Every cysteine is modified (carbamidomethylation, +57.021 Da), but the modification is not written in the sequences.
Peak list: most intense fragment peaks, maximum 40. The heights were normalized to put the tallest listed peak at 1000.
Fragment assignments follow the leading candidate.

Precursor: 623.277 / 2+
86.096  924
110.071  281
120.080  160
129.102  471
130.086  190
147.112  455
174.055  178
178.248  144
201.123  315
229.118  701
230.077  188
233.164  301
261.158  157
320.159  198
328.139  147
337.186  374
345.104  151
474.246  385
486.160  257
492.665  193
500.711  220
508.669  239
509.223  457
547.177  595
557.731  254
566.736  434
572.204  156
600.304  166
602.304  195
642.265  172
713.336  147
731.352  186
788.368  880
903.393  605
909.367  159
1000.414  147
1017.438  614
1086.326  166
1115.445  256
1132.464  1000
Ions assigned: 86.096 (imm. L/I), 110.071 (imm. H), 129.102 (y1-H2O), 130.086 (y1-NH3), 147.112 (y1), 201.123 (a2), 229.118 (b2), 230.077 (internal DN), 320.159 (y2-NH3), 328.139 (internal HW[Trp->Kynurenin]), 337.186 (y2), 345.104 (internal DND), 474.246 (y3), 500.711 (y8-NH3++), 509.223 (y8++), 557.731 (y9-H2O++), 566.736 (y9++), 602.304 (y4), 713.336 (y5-H2O), 731.352 (y5), 788.368 (y6), 903.393 (y7), 909.367 (b8), 1000.414 (y8-NH3), 1017.438 (y8), 1115.445 (y9-NH3), 1132.464 (y9)
Proposed sequence: IDNDGEQHW[Trp->Kynurenin]K
Confidence in the match: good, 90%
PTMs: oxidation to kynurenine on W9
Monoisotopic mass: 1244.5422 Da
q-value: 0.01
Observed mass: 1244.539 Da
Residues whose order the peaks leave open: none

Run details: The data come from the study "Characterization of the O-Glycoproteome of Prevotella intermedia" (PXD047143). organism=Prevotella intermedia ATCC 25611 = DSM 20706. Proteins were digested with trypsin. The mass spectrometer was Orbitrap Fusion Lumos.